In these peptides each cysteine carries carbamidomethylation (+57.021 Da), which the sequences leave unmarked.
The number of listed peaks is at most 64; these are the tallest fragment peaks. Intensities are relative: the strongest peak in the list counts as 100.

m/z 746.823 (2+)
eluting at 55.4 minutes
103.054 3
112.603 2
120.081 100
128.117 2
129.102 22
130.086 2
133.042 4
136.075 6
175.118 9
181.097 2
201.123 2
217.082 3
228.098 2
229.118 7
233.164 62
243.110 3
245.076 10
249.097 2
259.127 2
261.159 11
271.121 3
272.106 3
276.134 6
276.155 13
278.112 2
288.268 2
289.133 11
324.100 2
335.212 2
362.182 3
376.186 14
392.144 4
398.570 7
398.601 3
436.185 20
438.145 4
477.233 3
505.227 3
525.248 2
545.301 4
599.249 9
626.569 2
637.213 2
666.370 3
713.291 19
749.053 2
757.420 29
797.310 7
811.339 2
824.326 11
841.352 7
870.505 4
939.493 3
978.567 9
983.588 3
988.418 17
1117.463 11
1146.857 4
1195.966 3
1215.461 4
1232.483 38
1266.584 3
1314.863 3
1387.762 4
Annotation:
- 120.081: imm(F)
- 133.042: imm(C(cam))
- 136.075: imm(Y)
- 201.123: LD-CO internal
- 217.082: DE-CO internal
- 229.118: LD internal
- 233.164: a2+
- 243.110: QN internal
- 245.076: DE internal
- 259.127: y2-NH3+
- 261.159: b2+
- 276.134: FQ internal
- 276.155: y2+
- 278.112: NY internal
- 289.133: CK internal
- 324.100: YC internal
- 376.186: b3+
- 392.144: DEF internal
- 436.185: y3+
- 438.145: NYC internal
- 477.233: a4+
- 505.227: b4+
- 599.249: y4+
- 713.291: y5+
- 824.326: y6-NH3+
- 841.352: y6+
- 988.418: y7+
- 1117.463: y8+
- 1215.461: y9-NH3+
- 1232.483: y9+
Candidate: FLDEFQNYCKE - 0.99
Mods: only the fixed ones
Share of listed intensity explained: 72%
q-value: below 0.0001
Organism: Schistosoma mansoni
Observed mass: 1491.631 Da

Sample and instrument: Taxonomy: Schistosoma mansoni. Sample details: material: esophageal fragment of adult worm; time: adult, 45 days after mouse infection. The enzyme used for digestion was trypsin. MS instrument: Q Exactive HF.